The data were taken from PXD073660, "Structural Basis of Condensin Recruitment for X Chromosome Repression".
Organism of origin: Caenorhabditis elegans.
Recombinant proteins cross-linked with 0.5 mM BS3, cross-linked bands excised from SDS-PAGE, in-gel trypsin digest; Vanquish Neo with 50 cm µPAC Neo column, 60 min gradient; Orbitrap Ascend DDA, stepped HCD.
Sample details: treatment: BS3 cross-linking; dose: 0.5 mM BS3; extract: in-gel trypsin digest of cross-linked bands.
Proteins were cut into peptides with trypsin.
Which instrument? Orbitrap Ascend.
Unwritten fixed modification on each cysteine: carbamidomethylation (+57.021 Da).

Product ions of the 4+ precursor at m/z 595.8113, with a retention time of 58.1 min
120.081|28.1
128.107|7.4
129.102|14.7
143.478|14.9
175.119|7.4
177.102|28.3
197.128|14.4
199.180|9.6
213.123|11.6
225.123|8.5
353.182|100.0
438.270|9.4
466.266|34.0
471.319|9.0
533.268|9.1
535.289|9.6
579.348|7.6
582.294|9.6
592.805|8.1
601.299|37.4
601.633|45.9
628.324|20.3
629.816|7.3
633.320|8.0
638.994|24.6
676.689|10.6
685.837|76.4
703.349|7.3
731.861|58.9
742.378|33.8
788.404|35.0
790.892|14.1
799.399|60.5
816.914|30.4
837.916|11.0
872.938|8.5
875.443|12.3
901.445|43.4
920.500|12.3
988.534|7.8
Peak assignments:
y9²⁺ 535.289
y10²⁺ +D 592.805
y11²⁺ +A 628.324
y12²⁺ +D 685.837
y13²⁺ +I 742.378
y14²⁺ +N 799.399
y14³⁺ 533.268
y15²⁺ +F 872.938
y15³⁺ 582.294
y16²⁺ +G 901.445
y16³⁺ 601.299
y17³⁺ +L 638.994
y18³⁺ +L 676.689
b2 +(pyro)-QL 225.123
b3 +Q 353.182
b4 +L 466.266
b5 +L 579.348
y1-H2O 129.102
y14-NH3²⁺ 790.892
a2 197.128
a4 438.270
Imm-F 120.081
y16³⁺ M+1 601.633
Shortlist: {"(pyro)-QLQLLGFNIDADTEKREHAAK": "confident, 99%"}
PTMs: cyclisation to pyroglutamate on the N-terminus | Formula: C104H166N30O34 | Calculated monoisotopic mass: 2379.2183 Da | Error: -0.9 ppm | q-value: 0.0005 | Protein match: Mitotic chromosome and X-chromosome-associated protein mix-1 (mix-1, Q09591) | Location: 463-483 | Taxon: Caenorhabditis elegans